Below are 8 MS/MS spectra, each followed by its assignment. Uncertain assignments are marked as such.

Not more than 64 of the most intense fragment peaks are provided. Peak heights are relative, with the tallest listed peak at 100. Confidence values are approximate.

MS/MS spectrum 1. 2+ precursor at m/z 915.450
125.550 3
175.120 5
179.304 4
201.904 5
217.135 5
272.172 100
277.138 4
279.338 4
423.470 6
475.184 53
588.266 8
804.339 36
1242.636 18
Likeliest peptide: GIM(ox)GLIGQQGDRGDSGPR (60%)
What each peak is:
y2	272.172
b12	1242.636
y6	588.266
y1	175.120

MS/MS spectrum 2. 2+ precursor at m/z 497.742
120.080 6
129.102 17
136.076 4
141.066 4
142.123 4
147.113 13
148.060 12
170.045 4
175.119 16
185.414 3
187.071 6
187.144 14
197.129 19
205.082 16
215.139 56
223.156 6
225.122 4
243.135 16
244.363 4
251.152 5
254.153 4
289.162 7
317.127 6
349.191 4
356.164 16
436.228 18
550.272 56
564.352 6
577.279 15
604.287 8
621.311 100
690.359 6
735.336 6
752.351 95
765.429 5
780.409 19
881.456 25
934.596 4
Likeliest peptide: ELMANFNR (99%)
Monoisotopic mass: 993.4702 Da
Species: Trichoplusia ni
What each peak is:
y5	621.311
y6	752.351
a2	215.139
y4	550.272
y3	436.228
y1	175.119
b3-18	356.164
b2	243.135
y5-17	604.287
y2	289.162
imm. F	120.080
int. MAN	317.127
b2-18	225.122

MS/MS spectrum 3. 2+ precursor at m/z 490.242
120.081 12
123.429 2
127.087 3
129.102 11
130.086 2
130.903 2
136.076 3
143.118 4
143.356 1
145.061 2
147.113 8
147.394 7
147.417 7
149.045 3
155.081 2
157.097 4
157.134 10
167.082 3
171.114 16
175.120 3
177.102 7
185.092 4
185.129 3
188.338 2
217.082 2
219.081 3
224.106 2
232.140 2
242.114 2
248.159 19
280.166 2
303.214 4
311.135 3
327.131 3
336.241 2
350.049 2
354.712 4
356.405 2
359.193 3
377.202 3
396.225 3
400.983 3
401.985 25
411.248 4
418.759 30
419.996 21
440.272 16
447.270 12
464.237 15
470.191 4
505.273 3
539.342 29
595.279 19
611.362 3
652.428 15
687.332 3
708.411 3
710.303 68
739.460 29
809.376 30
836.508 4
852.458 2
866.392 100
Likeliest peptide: LGVDMSETK (99%)
Monoisotopic mass: 978.4692 Da
What each peak is:
y8	866.392
y6	710.303
y7	809.376
y5	595.279
y2	248.159
b2	171.114
y4	464.237
y1-18	129.102
y1	147.113
int. GV	157.097
a2	143.118
int. MS	219.081
y3-18	359.193
y3	377.202
int. SE	217.082
y1-17	130.086
y4-17^2	224.106

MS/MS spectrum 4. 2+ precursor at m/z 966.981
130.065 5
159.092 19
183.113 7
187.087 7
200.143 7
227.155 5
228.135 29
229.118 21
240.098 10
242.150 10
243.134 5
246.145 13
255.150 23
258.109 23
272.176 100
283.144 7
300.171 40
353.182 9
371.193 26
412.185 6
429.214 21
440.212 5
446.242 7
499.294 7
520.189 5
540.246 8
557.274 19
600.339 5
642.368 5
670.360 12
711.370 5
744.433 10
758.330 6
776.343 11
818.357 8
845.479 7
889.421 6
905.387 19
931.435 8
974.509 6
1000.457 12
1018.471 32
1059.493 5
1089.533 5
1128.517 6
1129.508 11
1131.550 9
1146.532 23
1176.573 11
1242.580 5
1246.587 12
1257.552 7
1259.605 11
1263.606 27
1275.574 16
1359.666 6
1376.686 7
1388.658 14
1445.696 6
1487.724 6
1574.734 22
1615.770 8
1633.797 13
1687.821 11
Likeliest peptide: WIEQLSSDETKQEIQV (99%)
Monoisotopic mass: 1931.9476 Da
Species: Trichoplusia ni
What each peak is:
a2	272.176
b2	300.171
y2-18	228.135
y11	1263.606
int. IEQ	371.193
int. EQ	258.109
b13	1574.734
y2-17	229.118
b3	429.214
b4	557.274
imm. W	159.092
y2	246.145
y14	1633.797
b5	670.360
y11-17	1246.587
y10	1176.573
b14	1687.821
y6	744.433
int. QL	242.150
int. EQ-18	240.098
int. IEQ-18	353.182
y14-18	1615.770
b4-17	540.246
y7	845.479
y12	1376.686
y13-17	1487.724
y12-17	1359.666
y8	974.509
b12	1445.696
y9	1089.533
int. IE	243.134

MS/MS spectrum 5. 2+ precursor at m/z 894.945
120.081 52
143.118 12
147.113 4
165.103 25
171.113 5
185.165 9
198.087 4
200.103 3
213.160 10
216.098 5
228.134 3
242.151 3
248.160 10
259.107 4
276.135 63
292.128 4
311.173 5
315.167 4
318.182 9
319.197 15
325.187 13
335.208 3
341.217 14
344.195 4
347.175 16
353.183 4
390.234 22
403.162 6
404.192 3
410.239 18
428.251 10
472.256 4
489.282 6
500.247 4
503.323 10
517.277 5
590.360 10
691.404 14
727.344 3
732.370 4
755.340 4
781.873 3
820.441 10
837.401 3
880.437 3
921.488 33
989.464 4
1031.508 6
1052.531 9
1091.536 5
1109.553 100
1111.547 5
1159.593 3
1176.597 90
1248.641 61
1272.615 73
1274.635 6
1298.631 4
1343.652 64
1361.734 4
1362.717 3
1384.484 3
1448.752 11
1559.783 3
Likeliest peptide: GIFQAYGMTETSLAATK (99%)
Monoisotopic mass: 1787.8764 Da
Species: Trichoplusia ni
What each peak is:
y11	1109.553
y12	1272.615
y13	1343.652
int. FQ	276.135
imm. F	120.081
y9	921.488
y4	390.234
y3	319.197
y7	691.404
a2	143.118
y2	248.160
y5	503.323
y8	820.441
y10	1052.531
b3	318.182
a5	489.282
y11-18	1091.536
b5	517.277
b2	171.113
int. AYG	292.128
b5-17	500.247
y1	147.113
int. QA	200.103

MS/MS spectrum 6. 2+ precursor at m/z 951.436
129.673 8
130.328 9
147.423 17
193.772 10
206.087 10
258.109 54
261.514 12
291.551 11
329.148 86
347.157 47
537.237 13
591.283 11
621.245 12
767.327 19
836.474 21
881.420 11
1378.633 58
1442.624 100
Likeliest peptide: SSTAISTDTGTLTENM(ox)EK (60%)
What each peak is:
y13	1442.624
b4-18	329.148
y13-64	1378.633
b3-18	258.109
b4	347.157
y6	767.327
y4	537.237

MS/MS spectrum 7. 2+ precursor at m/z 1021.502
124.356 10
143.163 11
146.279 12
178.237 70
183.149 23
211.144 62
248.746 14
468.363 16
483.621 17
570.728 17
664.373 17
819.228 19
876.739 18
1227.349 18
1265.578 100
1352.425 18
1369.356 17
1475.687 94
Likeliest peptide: IPIDQPLPMMSLDEWEK (90%)
Monoisotopic mass: 2040.9900 Da
Species: Trichoplusia ni
What each peak is:
y10	1265.578
y12	1475.687
b2	211.144
a2	183.149
b6	664.373

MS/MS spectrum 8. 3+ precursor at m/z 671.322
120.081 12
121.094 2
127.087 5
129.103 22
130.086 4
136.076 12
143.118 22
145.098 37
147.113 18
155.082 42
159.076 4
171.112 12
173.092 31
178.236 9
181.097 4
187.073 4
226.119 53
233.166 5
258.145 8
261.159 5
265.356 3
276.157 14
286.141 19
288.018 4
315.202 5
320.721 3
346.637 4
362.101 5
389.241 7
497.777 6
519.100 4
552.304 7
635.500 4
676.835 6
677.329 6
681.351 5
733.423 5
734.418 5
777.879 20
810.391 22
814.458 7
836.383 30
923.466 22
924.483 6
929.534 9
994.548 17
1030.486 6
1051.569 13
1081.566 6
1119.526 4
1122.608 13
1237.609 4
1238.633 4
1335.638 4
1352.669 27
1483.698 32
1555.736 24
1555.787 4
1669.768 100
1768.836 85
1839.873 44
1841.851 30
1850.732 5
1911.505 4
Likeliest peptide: ATAVDAMDDAKIEEYLEK (99%)
Monoisotopic mass: 2010.9456 Da
What each peak is:
y14	1669.768
y15	1768.836
b3-18	226.119
y16	1839.873
b2-18	155.082
a2	145.098
y12	1483.698
b2	173.092
y11	1352.669
int. AV-28	143.118
y1-18	129.103
y7	923.466
y6	810.391
y13^2	777.879
int. AVD	286.141
y1	147.113
y2	276.157
y9	1122.608
y8	1051.569
imm. Y	136.076
int. AV	171.112
y2-18	258.145
y3	389.241
y4	552.304
y11^2	676.835
y5	681.351
int. MDD	362.101
int. DA	187.073
y11-17	1335.638
y1-17	130.086
int. DA-28	159.076

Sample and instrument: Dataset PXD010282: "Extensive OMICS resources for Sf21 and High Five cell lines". The study covers Spodoptera frugiperda and Trichoplusia ni. Enzyme: trypsin. These are deconvoluted peaks, so an ion of higher charge, the precursor included, can appear at its 1+ m/z.